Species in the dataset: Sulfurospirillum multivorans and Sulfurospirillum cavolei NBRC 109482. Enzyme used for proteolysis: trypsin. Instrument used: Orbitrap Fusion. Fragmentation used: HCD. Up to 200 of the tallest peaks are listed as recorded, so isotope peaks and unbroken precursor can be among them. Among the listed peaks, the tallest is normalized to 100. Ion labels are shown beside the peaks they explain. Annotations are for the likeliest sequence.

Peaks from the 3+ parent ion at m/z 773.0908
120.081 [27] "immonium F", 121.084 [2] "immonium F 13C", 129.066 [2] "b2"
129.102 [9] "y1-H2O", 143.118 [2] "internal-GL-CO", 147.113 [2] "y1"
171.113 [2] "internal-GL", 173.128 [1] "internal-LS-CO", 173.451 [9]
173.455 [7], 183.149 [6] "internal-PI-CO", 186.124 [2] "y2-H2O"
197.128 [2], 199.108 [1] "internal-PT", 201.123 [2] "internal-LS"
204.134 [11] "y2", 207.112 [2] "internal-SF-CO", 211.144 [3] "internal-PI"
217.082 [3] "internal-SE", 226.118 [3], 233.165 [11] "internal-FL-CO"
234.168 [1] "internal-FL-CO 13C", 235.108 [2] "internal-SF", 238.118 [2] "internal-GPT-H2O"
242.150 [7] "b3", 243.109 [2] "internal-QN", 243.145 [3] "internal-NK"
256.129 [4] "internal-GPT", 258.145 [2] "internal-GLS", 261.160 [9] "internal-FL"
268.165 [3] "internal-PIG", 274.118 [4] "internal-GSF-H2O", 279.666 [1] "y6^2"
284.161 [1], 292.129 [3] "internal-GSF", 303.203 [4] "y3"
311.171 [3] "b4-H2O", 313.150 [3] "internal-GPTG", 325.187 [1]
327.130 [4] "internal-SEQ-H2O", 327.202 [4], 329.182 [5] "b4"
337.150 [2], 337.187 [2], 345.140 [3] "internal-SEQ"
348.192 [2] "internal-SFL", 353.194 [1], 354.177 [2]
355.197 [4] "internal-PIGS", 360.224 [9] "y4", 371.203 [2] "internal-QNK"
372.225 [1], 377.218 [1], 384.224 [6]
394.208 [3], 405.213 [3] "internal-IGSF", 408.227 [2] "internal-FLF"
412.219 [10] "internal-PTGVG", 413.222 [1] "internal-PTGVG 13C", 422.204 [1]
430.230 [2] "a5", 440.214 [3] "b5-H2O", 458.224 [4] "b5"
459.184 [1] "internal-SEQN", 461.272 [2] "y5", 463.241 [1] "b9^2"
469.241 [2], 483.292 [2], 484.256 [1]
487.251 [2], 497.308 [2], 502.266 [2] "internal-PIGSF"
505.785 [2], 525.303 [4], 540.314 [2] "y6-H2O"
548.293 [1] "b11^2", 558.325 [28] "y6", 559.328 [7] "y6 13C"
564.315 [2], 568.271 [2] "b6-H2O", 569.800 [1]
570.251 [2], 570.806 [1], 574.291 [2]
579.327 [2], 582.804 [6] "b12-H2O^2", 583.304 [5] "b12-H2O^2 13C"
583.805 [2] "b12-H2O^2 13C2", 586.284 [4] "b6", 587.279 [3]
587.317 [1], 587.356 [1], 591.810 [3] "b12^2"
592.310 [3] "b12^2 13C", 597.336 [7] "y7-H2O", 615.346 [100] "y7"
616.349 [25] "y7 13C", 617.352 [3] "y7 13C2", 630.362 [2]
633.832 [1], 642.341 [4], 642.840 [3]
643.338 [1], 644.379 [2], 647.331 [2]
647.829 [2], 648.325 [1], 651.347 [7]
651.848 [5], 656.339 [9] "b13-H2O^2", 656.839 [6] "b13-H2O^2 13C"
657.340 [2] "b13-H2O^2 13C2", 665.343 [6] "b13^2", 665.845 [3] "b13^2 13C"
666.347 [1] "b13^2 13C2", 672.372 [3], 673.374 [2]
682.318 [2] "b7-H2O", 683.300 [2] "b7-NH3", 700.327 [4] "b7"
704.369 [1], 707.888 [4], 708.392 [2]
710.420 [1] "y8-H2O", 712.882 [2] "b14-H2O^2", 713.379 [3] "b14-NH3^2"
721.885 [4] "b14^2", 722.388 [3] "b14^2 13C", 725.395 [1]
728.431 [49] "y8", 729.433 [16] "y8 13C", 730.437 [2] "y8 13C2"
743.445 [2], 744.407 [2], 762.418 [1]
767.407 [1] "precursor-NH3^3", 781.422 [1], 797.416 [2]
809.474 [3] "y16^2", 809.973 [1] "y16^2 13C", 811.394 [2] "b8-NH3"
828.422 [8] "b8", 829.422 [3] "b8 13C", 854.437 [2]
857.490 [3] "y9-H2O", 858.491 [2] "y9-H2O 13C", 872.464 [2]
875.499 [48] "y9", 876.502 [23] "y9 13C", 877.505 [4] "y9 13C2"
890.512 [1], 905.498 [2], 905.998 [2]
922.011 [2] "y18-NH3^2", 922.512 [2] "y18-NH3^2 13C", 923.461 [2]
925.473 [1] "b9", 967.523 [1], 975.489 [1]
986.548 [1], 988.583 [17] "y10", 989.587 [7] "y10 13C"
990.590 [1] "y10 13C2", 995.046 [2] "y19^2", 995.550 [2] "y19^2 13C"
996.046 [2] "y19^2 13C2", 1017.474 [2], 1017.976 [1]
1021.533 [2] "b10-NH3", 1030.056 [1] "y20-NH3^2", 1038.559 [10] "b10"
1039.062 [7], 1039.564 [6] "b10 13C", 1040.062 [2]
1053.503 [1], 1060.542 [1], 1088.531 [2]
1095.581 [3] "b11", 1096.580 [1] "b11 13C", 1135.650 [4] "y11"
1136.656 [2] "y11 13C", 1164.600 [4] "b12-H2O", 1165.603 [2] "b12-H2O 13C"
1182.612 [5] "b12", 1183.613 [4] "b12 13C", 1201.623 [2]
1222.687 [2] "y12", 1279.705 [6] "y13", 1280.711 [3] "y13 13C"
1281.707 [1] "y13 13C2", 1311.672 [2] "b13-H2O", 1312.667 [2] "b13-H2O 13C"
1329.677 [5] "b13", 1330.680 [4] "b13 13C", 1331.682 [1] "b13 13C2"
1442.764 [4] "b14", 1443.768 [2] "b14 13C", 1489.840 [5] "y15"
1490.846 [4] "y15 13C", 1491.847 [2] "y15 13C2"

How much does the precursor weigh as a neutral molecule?
2316.251 Da [(m/z − 1.00728) × 3].

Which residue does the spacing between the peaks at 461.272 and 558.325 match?
The interval measures 97.053 and matches proline (P), residue mass 97.053.

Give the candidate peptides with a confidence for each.
AGLSEQNKPIGSFLFLGPTGVGK, very strong, 99%

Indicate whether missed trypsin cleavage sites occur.
None present.

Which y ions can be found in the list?
y1, y2, y3, y4, y5, y6, y7, y8, y9, y10, y11, y12, y13, y15, y16 and y19.

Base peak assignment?
The annotation at m/z 615.346 is y7, which stands for the last 7 residues (GPTGVGK), charge 1+.